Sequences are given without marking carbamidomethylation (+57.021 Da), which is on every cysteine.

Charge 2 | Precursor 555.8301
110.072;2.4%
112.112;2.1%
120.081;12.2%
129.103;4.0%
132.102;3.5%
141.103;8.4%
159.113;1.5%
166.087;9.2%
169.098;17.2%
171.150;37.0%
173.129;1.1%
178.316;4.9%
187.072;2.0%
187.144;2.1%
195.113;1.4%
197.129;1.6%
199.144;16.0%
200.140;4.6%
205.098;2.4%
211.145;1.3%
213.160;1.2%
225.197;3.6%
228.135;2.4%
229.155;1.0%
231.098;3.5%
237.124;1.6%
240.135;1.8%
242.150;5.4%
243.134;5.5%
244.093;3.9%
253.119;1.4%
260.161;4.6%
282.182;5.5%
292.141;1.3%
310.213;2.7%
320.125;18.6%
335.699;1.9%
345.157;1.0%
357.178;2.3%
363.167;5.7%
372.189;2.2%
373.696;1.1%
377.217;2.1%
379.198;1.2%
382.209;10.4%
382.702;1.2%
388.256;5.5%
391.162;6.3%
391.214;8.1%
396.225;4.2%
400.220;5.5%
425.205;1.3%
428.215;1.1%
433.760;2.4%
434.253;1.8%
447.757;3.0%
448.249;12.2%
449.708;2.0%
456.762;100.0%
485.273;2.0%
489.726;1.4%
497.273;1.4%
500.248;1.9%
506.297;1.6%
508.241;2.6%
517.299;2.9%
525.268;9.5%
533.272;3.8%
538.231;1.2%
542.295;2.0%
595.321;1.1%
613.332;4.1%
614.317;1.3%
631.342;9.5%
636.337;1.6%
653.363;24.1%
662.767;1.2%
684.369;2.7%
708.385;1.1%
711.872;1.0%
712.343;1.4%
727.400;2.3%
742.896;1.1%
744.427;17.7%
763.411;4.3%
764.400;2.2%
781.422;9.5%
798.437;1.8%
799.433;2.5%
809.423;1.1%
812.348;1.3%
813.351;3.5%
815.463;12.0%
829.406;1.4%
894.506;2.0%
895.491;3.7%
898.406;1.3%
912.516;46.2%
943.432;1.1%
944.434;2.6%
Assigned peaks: 132.102 = y1, 141.103 = internal PA-CO, 169.098 = internal PA, 171.150 = a2, 197.129 = internal VP, 199.144 = b2, 200.140 = internal LN-CO, 228.135 = internal LN, 242.150 = y2-H2O, 243.134 = y2-NH3, 244.093 = internal NE, 260.161 = y2, 282.182 = internal PAL, 357.178 = internal LNE, 372.189 = internal NEK, 388.256 = y3, 396.225 = internal PALN, 428.215 = internal ALNE, 447.757 = y8-H2O++, 448.249 = y8-NH3++, 456.762 = y8++, 485.273 = internal LNEK, 500.248 = internal NEKQ, 506.297 = y9++, 517.299 = y4, 525.268 = internal PALNE, 613.332 = y5-H2O, 614.317 = y5-NH3, 631.342 = y5, 653.363 = internal PALNEK, 727.400 = y6-NH3, 744.427 = y6, 798.437 = y7-NH3, 815.463 = y7, 894.506 = y8-H2O, 895.491 = y8-NH3, 912.516 = y8
Suggested sequence: VVPALNEKQL
Posterior probability: 99%
Could also be: none found
Chemical formula: C50H87N13O15
Calculated mass: 1109.6445 Da
Explained intensity: 67%
Bond coverage: 9 of 9
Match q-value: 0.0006
Protein's organism: Homo sapiens
Neutral mass: 1109.646 Da
Termini: one end was not made by the enzyme
Order not shown by the fragments: none

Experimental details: Taxon: Homo sapiens. Experimental condition: method: Orbitrap Fusion Lumos, chymotrypsin digest, EThcD. Proteins were digested with chymotrypsin. The spectra were recorded with HCD fragmentation.